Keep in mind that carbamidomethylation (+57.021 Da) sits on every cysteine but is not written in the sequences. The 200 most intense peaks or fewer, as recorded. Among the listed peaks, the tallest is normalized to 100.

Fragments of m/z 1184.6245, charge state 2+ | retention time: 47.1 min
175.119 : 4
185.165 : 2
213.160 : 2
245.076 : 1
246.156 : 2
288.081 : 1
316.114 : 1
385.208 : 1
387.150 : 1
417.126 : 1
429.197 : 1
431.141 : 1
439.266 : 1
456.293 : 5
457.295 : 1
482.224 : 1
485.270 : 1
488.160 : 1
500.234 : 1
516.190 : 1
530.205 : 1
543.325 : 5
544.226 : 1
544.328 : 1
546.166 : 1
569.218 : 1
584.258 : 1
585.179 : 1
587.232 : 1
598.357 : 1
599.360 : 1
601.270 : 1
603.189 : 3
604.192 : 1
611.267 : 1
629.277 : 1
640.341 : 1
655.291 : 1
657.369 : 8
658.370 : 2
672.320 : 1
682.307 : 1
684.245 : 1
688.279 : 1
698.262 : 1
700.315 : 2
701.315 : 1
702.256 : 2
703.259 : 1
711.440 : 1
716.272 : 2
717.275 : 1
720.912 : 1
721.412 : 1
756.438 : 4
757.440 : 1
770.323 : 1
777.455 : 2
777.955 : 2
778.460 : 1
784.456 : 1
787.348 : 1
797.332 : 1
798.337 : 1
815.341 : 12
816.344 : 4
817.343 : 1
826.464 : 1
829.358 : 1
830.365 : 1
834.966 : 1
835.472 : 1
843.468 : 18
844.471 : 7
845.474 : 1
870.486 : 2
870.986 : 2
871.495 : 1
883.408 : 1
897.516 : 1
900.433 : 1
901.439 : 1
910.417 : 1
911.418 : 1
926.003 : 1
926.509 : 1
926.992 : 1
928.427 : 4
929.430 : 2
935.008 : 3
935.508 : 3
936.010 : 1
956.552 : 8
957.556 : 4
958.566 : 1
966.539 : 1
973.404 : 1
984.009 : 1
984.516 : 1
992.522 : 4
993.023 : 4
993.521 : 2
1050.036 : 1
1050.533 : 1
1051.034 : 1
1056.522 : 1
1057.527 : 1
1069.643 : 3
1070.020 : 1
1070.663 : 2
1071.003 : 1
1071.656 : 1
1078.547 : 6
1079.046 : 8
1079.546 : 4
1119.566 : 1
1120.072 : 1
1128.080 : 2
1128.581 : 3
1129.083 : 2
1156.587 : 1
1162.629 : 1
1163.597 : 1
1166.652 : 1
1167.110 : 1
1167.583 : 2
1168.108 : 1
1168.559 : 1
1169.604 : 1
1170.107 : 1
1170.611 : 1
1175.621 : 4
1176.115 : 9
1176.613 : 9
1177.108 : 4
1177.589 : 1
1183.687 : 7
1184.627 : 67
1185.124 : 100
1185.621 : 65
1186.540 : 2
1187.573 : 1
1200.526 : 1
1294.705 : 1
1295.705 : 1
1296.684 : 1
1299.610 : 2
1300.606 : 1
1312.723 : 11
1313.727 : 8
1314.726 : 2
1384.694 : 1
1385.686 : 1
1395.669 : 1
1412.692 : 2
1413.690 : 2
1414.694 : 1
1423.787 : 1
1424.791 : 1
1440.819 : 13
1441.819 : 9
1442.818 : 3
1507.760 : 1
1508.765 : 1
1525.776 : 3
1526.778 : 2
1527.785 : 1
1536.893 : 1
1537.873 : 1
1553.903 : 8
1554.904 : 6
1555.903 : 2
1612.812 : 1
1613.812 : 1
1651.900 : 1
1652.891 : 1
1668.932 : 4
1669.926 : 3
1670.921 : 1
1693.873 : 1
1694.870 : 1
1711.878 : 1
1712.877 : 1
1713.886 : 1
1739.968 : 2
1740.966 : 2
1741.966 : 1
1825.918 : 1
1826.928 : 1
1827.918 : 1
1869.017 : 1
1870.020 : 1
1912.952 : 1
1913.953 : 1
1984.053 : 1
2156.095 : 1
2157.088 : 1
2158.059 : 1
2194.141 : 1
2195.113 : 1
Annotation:
- 175.119: y1 +R
- 246.156: y2 +A
- 456.293: y4 +PI
- 543.325: y5 +S
- 657.369: y6 +N
- 756.438: y7 +V
- 843.468: y8 +S
- 956.552: y9 +I
- 1069.643: y10 +L
- 1312.723: y12 +EN
- 1440.819: y13 +K
- 720.912: y13++
- 1553.903: y14 +I
- 777.455: y14++
- 1668.932: y15 +D
- 834.966: y15++
- 1739.968: y16 +A
- 870.486: y16++
- 1869.017: y17 +E
- 935.008: y17++
- 1984.053: y18 +D
- 992.522: y18++
- 1050.036: y19++ +D
- 2156.095: y20 +G
- 1078.547: y20++
- 1128.080: y21++ +V
- 213.160: b2 +IV
- 385.208: b4 +GD
- 500.234: b5 +D
- 629.277: b6 +E
- 700.315: b7 +A
- 815.341: b8 +D
- 928.427: b9 +I
- 1056.522: b10 +K
- 1299.610: b12 +EN
- 1412.692: b13 +L
- 1525.776: b14 +I
- 1612.812: b15 +S
- 1711.878: b16 +V
- 1825.918: b17 +N
- 1912.952: b18 +S
- 2194.141: b21 +PIA
- 439.266: y4-NH3
- 640.341: y6-NH3
- 1166.652: y11-NH3
- 1294.705: y12-H2O
- 1295.705: y12-NH3
- 1423.787: y13-NH3
- 1651.900: y15-NH3
- 926.003: y17-H2O++
- 984.009: y18-NH3++
- 1119.566: y21-NH3++
- 482.224: b5-H2O
- 611.267: b6-H2O
- 682.307: b7-H2O
- 797.332: b8-H2O
- 910.417: b9-H2O
- 1395.669: b13-NH3
- 1507.760: b14-H2O
- 1693.873: b16-H2O
- 185.165: a2
- 672.320: a7
- 787.348: a8
- 900.433: a9
- 1384.694: a13
- 1175.621: precursor-H2O++
- 1176.115: precursor-NH3++
- 1184.627: precursor++
- 245.076: int DE
- 288.081: int GDD
- 316.114: int DEA
- 387.150: int VGDD
- 417.126: int GDDE
- 429.197: int EADI
- 431.141: int DDEA
- 485.270: int IKEN
- 457.295: y4 iso1
- 544.328: y5 iso1
- 658.370: y6 iso1
- 701.315: b7 iso1
- 721.412: y13++ iso1
- 757.440: y7 iso1
- 777.955: y14++ iso1
- 778.460: y14++ iso2
- 798.337: b8-H2O iso1
- 816.344: b8 iso1
- 817.343: b8 iso2
- 835.472: y15++ iso1
- 844.471: y8 iso1
- 845.474: y8 iso2
- 870.986: y16++ iso1
- 871.495: y16++ iso2
- 901.439: a9 iso1
- 911.418: b9-H2O iso1
- 926.509: y17-H2O++ iso1
- 929.430: b9 iso1
- 935.508: y17++ iso1
- 936.010: y17++ iso2
- 957.556: y9 iso1
- 958.566: y9 iso2
- 984.516: y18-NH3++ iso1
- 993.023: y18++ iso1
- 993.521: y18++ iso2
- 1050.533: y19++ iso1
- 1051.034: y19++ iso2
- 1057.527: b10 iso1
- 1070.663: y10 iso1
- 1071.656: y10 iso2
- 1079.046: y20++ iso1
- 1079.546: y20++ iso2
- 1120.072: y21-NH3++ iso1
- 1128.581: y21++ iso1
- 1129.083: y21++ iso2
- 1176.613: precursor-NH3++ iso1
- 1177.108: precursor-NH3++ iso2
- 1185.124: precursor++ iso1
- 1185.621: precursor++ iso2
- 1300.606: b12 iso1
- 1313.727: y12 iso1
- 1314.726: y12 iso2
- 1385.686: a13 iso1
- 1413.690: b13 iso1
- 1414.694: b13 iso2
- 1424.791: y13-NH3 iso1
- 1441.819: y13 iso1
- 1442.818: y13 iso2
- 1508.765: b14-H2O iso1
- 1526.778: b14 iso1
- 1527.785: b14 iso2
- 1554.904: y14 iso1
- 1555.903: y14 iso2
- 1613.812: b15 iso1
- 1652.891: y15-NH3 iso1
- 1669.926: y15 iso1
- 1670.921: y15 iso2
- 1694.870: b16-H2O iso1
- 1712.877: b16 iso1
- 1713.886: b16 iso2
- 1740.966: y16 iso1
- 1741.966: y16 iso2
- 1826.928: b17 iso1
- 1827.918: b17 iso2
- 1870.020: y17 iso1
- 1913.953: b18 iso1
- 2157.088: y20 iso1
- 2158.059: y20 iso2
- 2195.113: b21 iso1
Potential peptides:
* IVGDDEADIKENLISVNSPIAR	99%
Chemical formula: C101H170N28O37 | Theoretical neutral mass: 2367.2282 Da | Mass error: +2.7 ppm | Share of listed intensity explained: 93% | Backbone bonds with an ion: 19 of 21 | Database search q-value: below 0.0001 | From protein: Transcription elongation factor GreA (greA, A0A6L9JKE7) | Position in protein: 107-128 | Organism: Photorhabdus laumondii | Observed mass: 2367.234 Da

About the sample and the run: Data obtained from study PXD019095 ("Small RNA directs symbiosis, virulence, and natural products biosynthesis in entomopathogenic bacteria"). Organism: Photorhabdus laumondii. Digestion enzyme: trypsin. Acquisition was done on Q Exactive.